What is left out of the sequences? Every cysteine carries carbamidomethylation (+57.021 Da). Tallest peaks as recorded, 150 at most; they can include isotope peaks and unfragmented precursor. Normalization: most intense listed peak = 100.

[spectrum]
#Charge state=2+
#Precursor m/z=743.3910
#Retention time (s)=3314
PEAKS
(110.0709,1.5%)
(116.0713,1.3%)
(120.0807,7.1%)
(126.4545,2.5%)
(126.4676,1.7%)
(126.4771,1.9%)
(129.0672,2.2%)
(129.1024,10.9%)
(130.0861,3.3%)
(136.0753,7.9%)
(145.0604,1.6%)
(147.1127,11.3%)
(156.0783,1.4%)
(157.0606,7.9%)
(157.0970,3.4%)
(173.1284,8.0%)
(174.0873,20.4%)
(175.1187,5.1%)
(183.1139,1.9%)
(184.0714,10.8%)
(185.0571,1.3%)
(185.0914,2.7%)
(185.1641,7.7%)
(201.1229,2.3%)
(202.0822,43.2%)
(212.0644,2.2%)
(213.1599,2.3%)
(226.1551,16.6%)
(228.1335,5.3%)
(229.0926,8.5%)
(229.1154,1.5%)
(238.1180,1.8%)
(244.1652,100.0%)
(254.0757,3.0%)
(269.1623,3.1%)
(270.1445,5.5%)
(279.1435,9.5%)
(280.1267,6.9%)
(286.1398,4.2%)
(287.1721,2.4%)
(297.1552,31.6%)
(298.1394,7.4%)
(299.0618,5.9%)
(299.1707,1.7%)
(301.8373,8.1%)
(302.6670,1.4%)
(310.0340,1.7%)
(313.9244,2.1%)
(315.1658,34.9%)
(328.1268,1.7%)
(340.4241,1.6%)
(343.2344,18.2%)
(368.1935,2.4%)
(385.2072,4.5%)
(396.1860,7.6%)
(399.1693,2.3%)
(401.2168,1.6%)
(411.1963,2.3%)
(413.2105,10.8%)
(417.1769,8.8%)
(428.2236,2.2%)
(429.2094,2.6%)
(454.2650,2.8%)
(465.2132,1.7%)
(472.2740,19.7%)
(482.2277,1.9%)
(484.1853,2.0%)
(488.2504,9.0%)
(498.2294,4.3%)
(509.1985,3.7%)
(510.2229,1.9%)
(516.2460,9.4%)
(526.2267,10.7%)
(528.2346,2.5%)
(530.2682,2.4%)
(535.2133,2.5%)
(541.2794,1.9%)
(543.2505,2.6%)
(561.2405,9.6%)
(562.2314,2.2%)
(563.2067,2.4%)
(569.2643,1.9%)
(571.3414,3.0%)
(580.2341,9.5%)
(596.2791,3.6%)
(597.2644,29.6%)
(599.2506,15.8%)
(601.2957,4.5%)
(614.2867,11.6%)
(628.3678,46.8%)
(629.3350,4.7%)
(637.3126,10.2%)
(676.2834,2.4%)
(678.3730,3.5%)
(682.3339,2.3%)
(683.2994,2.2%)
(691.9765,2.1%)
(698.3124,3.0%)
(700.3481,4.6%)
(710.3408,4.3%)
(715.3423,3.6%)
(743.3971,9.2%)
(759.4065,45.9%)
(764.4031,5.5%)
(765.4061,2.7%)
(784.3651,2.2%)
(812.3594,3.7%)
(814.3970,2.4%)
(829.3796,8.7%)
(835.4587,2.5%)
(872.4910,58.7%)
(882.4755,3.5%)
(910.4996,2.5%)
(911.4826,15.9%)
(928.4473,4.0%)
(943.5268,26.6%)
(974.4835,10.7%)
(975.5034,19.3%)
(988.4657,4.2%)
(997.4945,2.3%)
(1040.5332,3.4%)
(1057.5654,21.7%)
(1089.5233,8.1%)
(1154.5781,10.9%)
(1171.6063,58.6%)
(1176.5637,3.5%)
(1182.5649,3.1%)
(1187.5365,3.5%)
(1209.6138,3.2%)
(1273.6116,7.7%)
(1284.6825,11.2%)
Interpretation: NSINNALMGVEVPK
Reliability: 99%
Not ruled out: n/a
Modifications: none
Molecular formula: C63H108N18O21S
Theoretical neutral mass: 1484.7657 Da
Bonds covered: 12 of 13
Species: Sordaria macrospora
Precursor neutral mass: 1484.767 Da
Order taken from the database: N1-S2
Explained peaks: 147.1127 y(1)+, 244.1652 y(2)+, 343.2344 y(3)+, 472.2740 y(4)+, 571.3414 y(5)+, 628.3678 y(6)+, 759.4065 y(7)+, 872.4910 y(8)+, 943.5268 y(9)+, 1057.5654 y(10)+, 1171.6063 y(11)+, 1284.6825 y(12)+, 202.0822 b(2)+, 315.1658 b(3)+, 429.2094 b(4)+, 543.2505 b(5)+, 614.2867 b(6)+, 129.1024 y(1)-H2O+, 130.0861 y(1)-NH3+, 226.1551 y(2)-H2O+, 454.2650 y(4)-H2O+, 1040.5332 y(10)-NH3+, 1154.5781 y(11)-NH3+, 184.0714 b(2)-H2O+, 185.0571 b(2)-NH3+, 297.1552 b(3)-H2O+, 298.1394 b(3)-NH3+, 411.1963 b(4)-H2O+, 526.2267 b(5)-NH3+, 596.2791 b(6)-H2O+, 597.2644 b(6)-NH3+, 710.3408 b(7)-NH3+, 174.0873 a(2)+, 287.1721 a(3)+, 401.2168 a(4)+, 157.0970 internal GV, 173.1284 internal SI-CO, 183.1139 internal SI-H2O, 201.1229 internal SI, 228.1335 internal IN, 229.0926 internal NN, 286.1398 internal GVE, 299.1707 internal NAL, 385.2072 internal GVEV, 413.2105 internal INNA, 417.1769 internal MGVE

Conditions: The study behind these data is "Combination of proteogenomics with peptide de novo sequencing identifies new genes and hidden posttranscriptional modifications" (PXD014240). The sample analysed here came from Sordaria macrospora. Experimental condition: strain: R19027 (wild type); genotype: wild type; genome: PRJNA391581; material: mycelium; time: 7 days; medium: BMM liquid medium; method: trypsin digestion, pH 8. Digestion protease: trypsin.